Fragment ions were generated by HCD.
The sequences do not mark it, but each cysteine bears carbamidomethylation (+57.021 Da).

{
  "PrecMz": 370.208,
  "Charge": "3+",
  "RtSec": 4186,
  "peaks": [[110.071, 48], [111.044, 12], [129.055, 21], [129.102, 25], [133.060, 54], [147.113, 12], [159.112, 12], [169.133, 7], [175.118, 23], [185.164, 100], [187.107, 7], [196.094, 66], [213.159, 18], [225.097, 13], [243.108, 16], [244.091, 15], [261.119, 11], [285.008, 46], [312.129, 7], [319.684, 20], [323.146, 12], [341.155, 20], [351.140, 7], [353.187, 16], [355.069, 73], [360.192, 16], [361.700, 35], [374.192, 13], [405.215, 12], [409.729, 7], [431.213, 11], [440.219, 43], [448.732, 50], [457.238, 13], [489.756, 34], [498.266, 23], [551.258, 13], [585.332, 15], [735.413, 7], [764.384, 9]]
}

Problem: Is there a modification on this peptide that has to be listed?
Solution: No, there is none to report.

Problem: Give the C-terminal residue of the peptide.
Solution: N = asparagine.

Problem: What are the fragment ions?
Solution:
133.060,y1
261.119,y2
457.238,y4
585.332,y5
361.700,y6(2+)
405.215,y7(2+)
448.732,y8(2+)
498.266,y9(2+)
213.159,b2
243.108,y2-H2O
244.091,y2-NH3
353.187,y6-NH3(2+)
489.756,y9-NH3(2+)
185.164,a2
159.112,int. VS-CO
187.107,int. VS
225.097,int. SH
312.129,int. SSH
110.071,immonium H

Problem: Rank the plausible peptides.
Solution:
  LVSSHKPVQN (99%)

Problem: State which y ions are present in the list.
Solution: y1, y2, y4, y5, y6, y7, y8 and y9.

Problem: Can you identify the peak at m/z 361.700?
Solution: m/z 361.700 = y6(2+); the last 6 residues (HKPVQN), charge 2+.

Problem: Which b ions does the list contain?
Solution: b2.